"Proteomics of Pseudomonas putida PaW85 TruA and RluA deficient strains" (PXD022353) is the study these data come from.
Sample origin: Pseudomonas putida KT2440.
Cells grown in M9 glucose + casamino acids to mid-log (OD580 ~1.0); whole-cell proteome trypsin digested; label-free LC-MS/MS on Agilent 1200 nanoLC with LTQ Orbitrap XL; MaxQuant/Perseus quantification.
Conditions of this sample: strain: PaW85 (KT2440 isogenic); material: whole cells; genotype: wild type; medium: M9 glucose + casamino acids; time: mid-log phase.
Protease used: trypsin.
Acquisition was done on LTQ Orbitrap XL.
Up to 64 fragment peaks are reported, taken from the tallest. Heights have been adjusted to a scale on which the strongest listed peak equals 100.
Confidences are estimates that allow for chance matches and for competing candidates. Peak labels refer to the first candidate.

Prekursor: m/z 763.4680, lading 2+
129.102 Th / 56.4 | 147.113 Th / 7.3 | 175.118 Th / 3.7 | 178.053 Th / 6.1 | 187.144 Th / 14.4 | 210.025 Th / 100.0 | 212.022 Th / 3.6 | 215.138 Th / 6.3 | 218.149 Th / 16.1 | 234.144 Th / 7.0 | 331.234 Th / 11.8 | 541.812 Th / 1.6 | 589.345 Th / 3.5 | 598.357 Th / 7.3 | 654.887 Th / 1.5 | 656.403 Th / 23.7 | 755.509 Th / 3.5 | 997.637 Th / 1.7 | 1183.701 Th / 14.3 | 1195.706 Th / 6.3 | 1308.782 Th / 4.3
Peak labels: 147.11 (y1 +K); 218.15 (y2 +A); 331.23 (y3 +I); 755.51 (y7); 997.64 (y9 +KN); 1183.70 (y11 +GE); 656.40 (y12^2 +K); 215.14 (b2 +TL); 541.81 (b10^2); 1195.71 (b11 +I); 598.36 (b11^2); 1308.78 (b12 +I); 654.89 (b12^2); 129.10 (y1-18); 589.35 (b11-18^2); 187.14 (a2)
Hits:
1. TLKGEKNPLTIIAK	low, 50%
2. TLKGEKNPLTLIAK	low, 50%
I/L variants: identical fragment masses.
Precursor neutral mass: 1524.921 Da